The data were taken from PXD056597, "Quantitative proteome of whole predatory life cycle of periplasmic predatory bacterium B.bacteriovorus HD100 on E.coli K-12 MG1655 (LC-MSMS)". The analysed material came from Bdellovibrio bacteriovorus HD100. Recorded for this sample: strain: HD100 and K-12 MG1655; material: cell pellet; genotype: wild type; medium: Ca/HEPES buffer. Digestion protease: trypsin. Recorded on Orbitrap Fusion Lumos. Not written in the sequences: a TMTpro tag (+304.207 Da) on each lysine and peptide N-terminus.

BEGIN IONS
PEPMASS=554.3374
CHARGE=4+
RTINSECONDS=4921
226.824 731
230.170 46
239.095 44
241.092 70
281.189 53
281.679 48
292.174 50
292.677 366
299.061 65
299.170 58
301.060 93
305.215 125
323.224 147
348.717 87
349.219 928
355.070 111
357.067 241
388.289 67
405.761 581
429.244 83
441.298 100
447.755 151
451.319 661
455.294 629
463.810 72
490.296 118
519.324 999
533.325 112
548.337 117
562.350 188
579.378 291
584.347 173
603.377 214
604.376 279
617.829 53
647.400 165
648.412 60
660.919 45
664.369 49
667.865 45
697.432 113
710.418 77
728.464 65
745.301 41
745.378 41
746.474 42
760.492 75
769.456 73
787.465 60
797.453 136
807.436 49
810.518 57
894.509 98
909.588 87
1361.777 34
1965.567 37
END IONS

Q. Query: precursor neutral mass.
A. 2213.320 Da = 4 × (m/z − 1.00728).

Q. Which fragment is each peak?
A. y2-NH3²⁺ (281.679); b3²⁺ (292.677); int(VQA) (299.170); intact tag (305.215); b4²⁺ (349.219); b5²⁺ (405.761); y5²⁺ (447.755); y1 (451.319); b6²⁺ (455.294); b7²⁺ (519.324); y2-NH3 (562.350); y2 (579.378); b3 (584.347); b9²⁺ (604.376); b10²⁺ (660.919); b4 (697.432); y3 (710.418); y4 (797.453); b5 (810.518); y5 (894.509); b6 (909.588)

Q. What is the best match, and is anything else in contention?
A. AAHLLVQAVLPSMQK (firm)

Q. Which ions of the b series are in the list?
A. b3, b4, b5, b6, b7, b9 and b10.

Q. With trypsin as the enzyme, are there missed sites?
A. Missed sites: 0.

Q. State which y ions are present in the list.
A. y1, y2, y3, y4 and y5.